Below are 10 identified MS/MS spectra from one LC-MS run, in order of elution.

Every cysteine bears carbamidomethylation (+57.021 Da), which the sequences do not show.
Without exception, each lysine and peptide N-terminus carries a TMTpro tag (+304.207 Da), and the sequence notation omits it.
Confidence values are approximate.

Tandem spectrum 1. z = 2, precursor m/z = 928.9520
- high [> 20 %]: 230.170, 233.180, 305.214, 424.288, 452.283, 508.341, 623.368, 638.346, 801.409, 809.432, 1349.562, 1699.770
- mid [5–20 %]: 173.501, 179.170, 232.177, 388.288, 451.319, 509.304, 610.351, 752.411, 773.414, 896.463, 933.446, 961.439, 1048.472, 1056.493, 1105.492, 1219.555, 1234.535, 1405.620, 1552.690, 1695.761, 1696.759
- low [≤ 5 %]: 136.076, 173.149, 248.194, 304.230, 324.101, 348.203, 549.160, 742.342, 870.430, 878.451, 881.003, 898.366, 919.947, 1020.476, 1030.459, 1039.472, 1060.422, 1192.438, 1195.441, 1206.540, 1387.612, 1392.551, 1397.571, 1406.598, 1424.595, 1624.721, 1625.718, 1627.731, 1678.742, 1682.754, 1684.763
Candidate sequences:
- FGEYCSGEDGK (confidence 0.99)
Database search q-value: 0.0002
Protein match: SBF1/SBF2 domain-containing protein (6430548M08Rikl, A6IZL7)
Protein positions: 121-131
Order taken from the database: none
Fragment matches:
508.341: y2
452.283: b1
638.346: b3
305.214: cleaved tag
424.288: a1
801.409: b4
623.368: y3
1349.562: b9
809.432: y5
451.319: y1
896.463: y6
610.351: a3
509.304: b2
1219.555: y8
773.414: a4
961.439: b5
1056.493: y7
1405.620: y10
933.446: a5
1234.535: b8
752.411: y4
1048.472: b6
1105.492: b7
1206.540: a8
919.947: parent-H2O²⁺
1020.476: a6
878.451: y6-H2O
324.101: internal-YC
136.076: immonium Y
1030.459: b6-H2O
1039.472: y7-NH3
1387.612: y10-H2O

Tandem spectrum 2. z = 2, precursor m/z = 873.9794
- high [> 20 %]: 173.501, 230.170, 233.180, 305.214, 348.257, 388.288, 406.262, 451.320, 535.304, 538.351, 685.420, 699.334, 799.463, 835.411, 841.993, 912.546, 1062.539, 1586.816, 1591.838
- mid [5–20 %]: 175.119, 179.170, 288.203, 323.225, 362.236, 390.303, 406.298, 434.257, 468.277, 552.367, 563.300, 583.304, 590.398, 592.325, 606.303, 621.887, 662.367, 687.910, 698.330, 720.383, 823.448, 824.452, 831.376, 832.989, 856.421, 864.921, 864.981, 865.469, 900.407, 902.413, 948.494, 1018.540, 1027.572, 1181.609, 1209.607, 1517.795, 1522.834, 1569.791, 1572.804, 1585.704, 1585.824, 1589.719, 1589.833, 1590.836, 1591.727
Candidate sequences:
- TEGQDLNFSK (confidence 0.99)
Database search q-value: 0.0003
Protein match: Ral guanine nucleotide dissociation stimulator like 3 (Ralgdsl3, A0ABK0LCF5)
Protein positions: 180-189
Order taken from the database: none
Fragment matches:
451.320: y1
305.214: cleaved tag
835.411: b5
1062.539: b7
406.262: b1
535.304: b2
538.351: y2
912.546: y5
685.420: y3
799.463: y4
948.494: b6
864.981: parent-H2O²⁺
592.325: b3
1209.607: b8
720.383: b4
1027.572: y6
1181.609: a8
865.469: parent-NH3²⁺

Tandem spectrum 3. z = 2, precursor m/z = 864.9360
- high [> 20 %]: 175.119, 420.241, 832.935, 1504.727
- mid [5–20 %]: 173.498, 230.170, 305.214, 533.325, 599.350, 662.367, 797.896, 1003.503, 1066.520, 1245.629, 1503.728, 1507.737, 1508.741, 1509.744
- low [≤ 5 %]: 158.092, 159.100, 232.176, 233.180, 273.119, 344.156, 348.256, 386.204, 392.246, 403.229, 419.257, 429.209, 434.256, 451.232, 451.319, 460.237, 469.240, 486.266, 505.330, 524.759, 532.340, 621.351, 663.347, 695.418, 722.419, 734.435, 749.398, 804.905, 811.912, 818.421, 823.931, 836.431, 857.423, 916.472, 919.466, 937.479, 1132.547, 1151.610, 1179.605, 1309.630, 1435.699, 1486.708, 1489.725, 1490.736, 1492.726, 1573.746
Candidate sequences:
- DIESSTEIM(ox)LDR (confidence 0.99)
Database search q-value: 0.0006
Order taken from the database: L10-D11
Fragment matches:
832.935: parent-CH4SO²⁺
175.119: y1
420.241: b1
1245.629: y11-CH4SO
1066.520: b7
662.367: b3
599.350: y5-CH4SO
1003.503: y9-CH4SO
305.214: cleaved tag
533.325: b2
392.246: a1
749.398: b4
1179.605: b8
1151.610: a8
403.229: y3
1132.547: y10-CH4SO
273.119: y2-NH3
158.092: y1-NH3
486.266: y4-CH4SO
836.431: b5
937.479: b6
1309.630: y11
505.330: a2
919.466: b6-H2O
386.204: y3-NH3
916.472: y8-CH4SO
663.347: y5
818.421: b5-H2O

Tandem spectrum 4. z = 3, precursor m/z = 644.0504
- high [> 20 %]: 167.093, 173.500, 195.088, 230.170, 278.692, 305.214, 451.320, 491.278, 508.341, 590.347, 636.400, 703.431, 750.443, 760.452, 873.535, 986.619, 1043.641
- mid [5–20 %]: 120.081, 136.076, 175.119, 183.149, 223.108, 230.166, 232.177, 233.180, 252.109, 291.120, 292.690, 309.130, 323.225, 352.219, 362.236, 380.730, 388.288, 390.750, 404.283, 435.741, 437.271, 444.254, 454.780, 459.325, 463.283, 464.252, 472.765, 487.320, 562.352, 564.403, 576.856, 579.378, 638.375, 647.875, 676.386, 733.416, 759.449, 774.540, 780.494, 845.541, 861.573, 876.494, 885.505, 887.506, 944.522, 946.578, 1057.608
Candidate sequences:
- GEVLGLLGHNGAGK (confidence 0.99)
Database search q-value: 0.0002
Protein match: ATP binding cassette subfamily A member 9 (Abca9, A0A0G2K3S4)
Protein positions: 1348-1361
Order taken from the database: none
Fragment matches:
760.452: b5
636.400: y4
873.535: b6
451.320: y1
508.341: y2
750.443: y5
590.347: b3
1043.641: b8
491.278: b2
703.431: b4
305.214: cleaved tag
986.619: b7
167.093: internal-GH-CO
195.088: internal-GH
845.541: a6
444.254: y6²⁺
944.522: y7
579.378: y3
252.109: internal-HN
676.386: b11²⁺
887.506: y6
562.352: a3
733.416: y5-NH3
647.875: b10²⁺
309.130: internal-GHN
435.741: y6-NH3²⁺
463.283: a2
362.236: b1
472.765: y7²⁺
464.252: y7-NH3²⁺
638.375: parent-NH3³⁺
1057.608: y8

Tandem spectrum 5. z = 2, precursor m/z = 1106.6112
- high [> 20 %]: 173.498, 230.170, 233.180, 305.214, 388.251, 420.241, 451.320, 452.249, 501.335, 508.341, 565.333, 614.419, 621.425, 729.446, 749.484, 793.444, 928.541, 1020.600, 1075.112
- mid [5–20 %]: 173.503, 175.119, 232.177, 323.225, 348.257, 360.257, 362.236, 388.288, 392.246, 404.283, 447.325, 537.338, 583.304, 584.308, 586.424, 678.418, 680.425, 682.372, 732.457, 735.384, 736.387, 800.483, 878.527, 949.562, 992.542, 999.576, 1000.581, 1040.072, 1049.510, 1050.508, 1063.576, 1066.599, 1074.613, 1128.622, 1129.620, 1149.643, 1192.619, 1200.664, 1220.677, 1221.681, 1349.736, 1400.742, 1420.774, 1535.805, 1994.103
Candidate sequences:
- M(ox)LIDAQAEAAEQLGK (confidence 0.99)
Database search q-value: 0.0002
Protein match: Rap1 GTPase-GDP dissociation stimulator 1 (Rap1gds1, A0A0G2K1D2)
Protein positions: 428-442
Order taken from the database: A5-Q6
Fragment matches:
508.341: y2
451.320: y1
729.446: b4-CH4SO
305.214: cleaved tag
621.425: y3
452.249: b1
614.419: b3-CH4SO
749.484: y4
501.335: b2-CH4SO
1020.600: y7
565.333: b2
928.541: b6-CH4SO
793.444: b4
949.562: y6
1149.643: y8
1129.620: b8-CH4SO M+1
678.418: b3
1074.613: parent-CH4SO²⁺
732.457: y4-NH3
878.527: y5
800.483: b5-CH4SO
1000.581: b7-CH4SO M+1
992.542: b6
1128.622: b8-CH4SO
1192.619: b8
999.576: b7-CH4SO
1063.576: b7
537.338: a2
1220.677: y9

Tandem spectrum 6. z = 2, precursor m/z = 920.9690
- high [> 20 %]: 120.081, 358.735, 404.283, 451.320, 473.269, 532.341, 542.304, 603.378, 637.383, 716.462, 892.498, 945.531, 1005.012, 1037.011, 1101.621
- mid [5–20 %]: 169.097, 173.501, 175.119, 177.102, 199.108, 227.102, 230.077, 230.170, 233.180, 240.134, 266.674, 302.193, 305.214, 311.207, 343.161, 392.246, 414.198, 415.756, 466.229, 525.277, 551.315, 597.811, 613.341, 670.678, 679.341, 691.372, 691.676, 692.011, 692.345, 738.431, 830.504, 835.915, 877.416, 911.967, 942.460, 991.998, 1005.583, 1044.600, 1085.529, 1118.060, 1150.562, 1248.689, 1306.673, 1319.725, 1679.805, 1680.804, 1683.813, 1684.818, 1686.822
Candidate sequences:
- SLCNLEESITSAGR (confidence 0.90)
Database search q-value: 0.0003
Order taken from the database: L2-E7, S8-G13
Fragment matches:
392.246: b1
1150.562: b7
175.119: y1
911.967: parent-H2O²⁺
305.214: cleaved tag
691.372: y7
466.229: y9-H2O²⁺

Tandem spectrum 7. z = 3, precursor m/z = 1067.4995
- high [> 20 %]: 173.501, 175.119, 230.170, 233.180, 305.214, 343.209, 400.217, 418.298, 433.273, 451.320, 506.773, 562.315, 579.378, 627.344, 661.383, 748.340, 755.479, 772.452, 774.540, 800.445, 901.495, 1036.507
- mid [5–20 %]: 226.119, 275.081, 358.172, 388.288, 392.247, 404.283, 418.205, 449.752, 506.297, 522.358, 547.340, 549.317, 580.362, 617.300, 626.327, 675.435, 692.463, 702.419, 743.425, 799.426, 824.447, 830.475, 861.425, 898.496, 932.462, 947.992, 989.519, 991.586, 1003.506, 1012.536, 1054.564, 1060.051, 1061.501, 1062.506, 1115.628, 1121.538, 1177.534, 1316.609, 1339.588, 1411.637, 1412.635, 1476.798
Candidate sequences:
- QEPLGSDSEGVNCLAYDEAIMAQQDR (confidence 0.90)
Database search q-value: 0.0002
Protein match: Ubiquitin thioesterase OTUB1 (Otub1, B2RYG6)
Protein positions: 11-36
Order taken from the database: P3-L4, G5-A15, Y16-D17, A22-Q23, Q24-D25
Fragment matches:
562.315: b2
305.214: cleaved tag
175.119: y1
772.452: b4
748.340: y6
433.273: b1
617.300: y5
1339.588: y11
932.462: y8
1062.506: y9 M+1
861.425: y7
418.205: y3
1061.501: y9
898.496: b6-H2O

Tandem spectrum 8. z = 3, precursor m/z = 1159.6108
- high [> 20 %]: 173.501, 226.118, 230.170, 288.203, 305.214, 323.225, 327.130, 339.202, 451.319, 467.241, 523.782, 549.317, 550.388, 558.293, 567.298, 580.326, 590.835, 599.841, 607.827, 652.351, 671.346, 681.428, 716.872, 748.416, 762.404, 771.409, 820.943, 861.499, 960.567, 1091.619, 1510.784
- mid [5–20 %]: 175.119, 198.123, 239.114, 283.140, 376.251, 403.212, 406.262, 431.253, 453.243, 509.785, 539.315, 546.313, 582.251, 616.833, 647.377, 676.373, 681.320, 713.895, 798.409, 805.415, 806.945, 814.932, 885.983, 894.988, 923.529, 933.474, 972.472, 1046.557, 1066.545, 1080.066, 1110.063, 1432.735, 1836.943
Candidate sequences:
- TSSPALVHTLDDVPSAAPQLSLSSPNPSDIR (confidence 0.99)
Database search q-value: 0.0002
Order taken from the database: P4-A5, L10-D11, P14-A17, P18-L22, P25-D29
Fragment matches:
771.409: b12²⁺
960.567: b7
288.203: y2
861.499: b6
549.317: b8²⁺
748.416: b5
599.841: b9²⁺
820.943: b13²⁺
580.326: b3
1510.784: y14
590.835: b9-H2O²⁺
305.214: cleaved tag
762.404: b12-H2O²⁺
339.202: internal-PQL
175.119: y1
647.377: b10-H2O²⁺
798.409: y7
1836.943: y18
972.472: y9
713.895: b11²⁺
539.315: internal-PQLSL
406.262: b1

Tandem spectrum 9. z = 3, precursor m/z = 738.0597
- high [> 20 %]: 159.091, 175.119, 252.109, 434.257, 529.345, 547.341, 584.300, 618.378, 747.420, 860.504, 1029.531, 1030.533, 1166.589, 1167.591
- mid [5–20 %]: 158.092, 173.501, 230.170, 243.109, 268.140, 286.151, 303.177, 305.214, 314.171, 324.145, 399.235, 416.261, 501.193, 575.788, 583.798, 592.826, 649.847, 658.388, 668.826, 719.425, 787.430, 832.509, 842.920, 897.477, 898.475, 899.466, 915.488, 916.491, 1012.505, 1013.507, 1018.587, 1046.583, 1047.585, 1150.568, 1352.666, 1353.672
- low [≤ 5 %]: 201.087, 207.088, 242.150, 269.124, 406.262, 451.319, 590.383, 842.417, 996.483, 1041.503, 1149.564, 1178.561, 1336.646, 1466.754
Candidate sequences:
- ELAELWHNQEELLQR (confidence 0.99)
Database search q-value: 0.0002
Protein match: Enhancer of mRNA-decapping protein 4 (Edc4, Q3ZAV8)
Protein positions: 966-980
Order taken from the database: none
Fragment matches:
747.420: b4
159.091: immonium W
860.504: b5
1029.531: y8
618.378: b3
175.119: y1
434.257: b1
547.341: b2
1166.589: y9
529.345: y4
252.109: internal-HN
787.430: y6
915.488: y7
658.388: y5
1012.505: y8-NH3
583.798: y9²⁺
286.151: y2-NH3
1046.583: b6
324.145: internal-WH
303.177: y2
719.425: a4
832.509: a5
416.261: y3
314.171: internal-LAE
1018.587: a6
842.920: b11²⁺ M+1
1150.568: y9-NH3 M+1
305.214: cleaved tag
1352.666: y10
243.109: internal-NQ
501.193: internal-NQEE
898.475: y7-H2O M+1
399.235: y3-NH3
897.477: y7-H2O
158.092: y1-NH3
242.150: internal-LQ
1149.564: y9-NH3
406.262: a1
201.087: internal-AE
590.383: a3
842.417: b11²⁺

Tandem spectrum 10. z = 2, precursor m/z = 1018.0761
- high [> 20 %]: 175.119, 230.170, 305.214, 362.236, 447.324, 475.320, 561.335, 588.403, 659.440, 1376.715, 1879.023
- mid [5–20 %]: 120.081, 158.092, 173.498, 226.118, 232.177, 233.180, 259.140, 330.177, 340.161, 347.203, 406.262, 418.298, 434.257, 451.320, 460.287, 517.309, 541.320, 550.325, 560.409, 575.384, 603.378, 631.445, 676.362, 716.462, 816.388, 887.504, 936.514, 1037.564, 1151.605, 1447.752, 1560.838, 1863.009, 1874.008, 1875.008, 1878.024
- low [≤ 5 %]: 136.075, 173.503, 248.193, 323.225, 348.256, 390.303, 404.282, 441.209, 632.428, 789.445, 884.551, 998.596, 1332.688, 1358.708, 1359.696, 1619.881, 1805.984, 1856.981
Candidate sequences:
- GLLAPQNTFLDTIATR (confidence 0.99)
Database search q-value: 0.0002
Order taken from the database: P5-Q6, A14-T15
Fragment matches:
561.335: y5
659.440: b4
588.403: b3
475.320: b2
1376.715: y12
362.236: b1
447.324: a2
175.119: y1
305.214: cleaved tag
1447.752: y13
560.409: a3
1560.838: y14
226.118: internal-PQ
340.161: internal-PQN
330.177: y3-NH3
347.203: y3
1151.605: y10
1037.564: y9
676.362: y6
631.445: a4
120.081: immonium F
259.140: y2-NH3
936.514: y8
158.092: y1-NH3
460.287: y4
998.596: b7
441.209: internal-PQNT
1359.696: y12-NH3
884.551: b6
1358.708: y12-H2O
789.445: y7

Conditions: This one is from Rattus norvegicus. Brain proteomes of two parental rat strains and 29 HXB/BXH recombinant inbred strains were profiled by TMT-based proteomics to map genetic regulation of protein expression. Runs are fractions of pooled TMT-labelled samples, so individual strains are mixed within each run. Sample conditions: material: whole brain. The protein sample was treated with trypsin for digestion. Acquisition: HCD on Orbitrap Fusion.